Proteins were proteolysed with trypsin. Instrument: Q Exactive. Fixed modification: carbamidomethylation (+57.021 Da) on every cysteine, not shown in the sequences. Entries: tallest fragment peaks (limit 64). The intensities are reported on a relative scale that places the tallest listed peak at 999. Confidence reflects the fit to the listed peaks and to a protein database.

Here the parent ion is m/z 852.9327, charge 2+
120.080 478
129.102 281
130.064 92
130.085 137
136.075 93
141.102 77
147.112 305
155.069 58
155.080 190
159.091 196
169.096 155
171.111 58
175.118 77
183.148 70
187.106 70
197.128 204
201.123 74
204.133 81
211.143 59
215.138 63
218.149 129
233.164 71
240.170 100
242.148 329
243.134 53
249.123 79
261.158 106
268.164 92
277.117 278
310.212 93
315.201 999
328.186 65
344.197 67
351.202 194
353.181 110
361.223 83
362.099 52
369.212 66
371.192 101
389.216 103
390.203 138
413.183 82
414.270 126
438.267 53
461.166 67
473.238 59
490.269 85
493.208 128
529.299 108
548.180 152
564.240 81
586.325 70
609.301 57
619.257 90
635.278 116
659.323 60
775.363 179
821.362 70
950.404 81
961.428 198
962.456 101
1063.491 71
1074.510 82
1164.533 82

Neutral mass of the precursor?
Neutral mass = 2 × (m/z − 1.00728) = 1703.851 Da.

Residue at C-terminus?
Lysine (K).

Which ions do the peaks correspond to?
120.080: imm F; 129.102: y(1)-H2O; 130.085: y(1)-NH3; 141.102: int. PA-CO; 147.112: y(1); 159.091: imm W; 169.096: int. PA; 171.111: int. GL; 197.128: int. VP; 201.123: y(2)-NH3; 215.138: int. EL-CO; 218.149: y(2); 233.164: int. LF-CO; 242.148: b(3); 243.134: int. EL; 249.123: int. FE-CO; 261.158: int. LF; 268.164: int. VPA; 277.117: int. FE; 315.201: y(3); 361.223: a(4); 362.099: int. MDD; 389.216: b(4); 390.203: int. LFE; 414.270: y(4); 461.166: int. MDDV; 529.299: y(5); 548.180: int. WMDD; 775.363: y(7)

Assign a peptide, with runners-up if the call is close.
{"AGLFELLWMDDVPAK": "99%"}

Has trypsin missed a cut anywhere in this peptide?
Zero.

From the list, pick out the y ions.
y1, y2, y3, y4, y5 and y7.

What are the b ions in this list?
b3 and b4.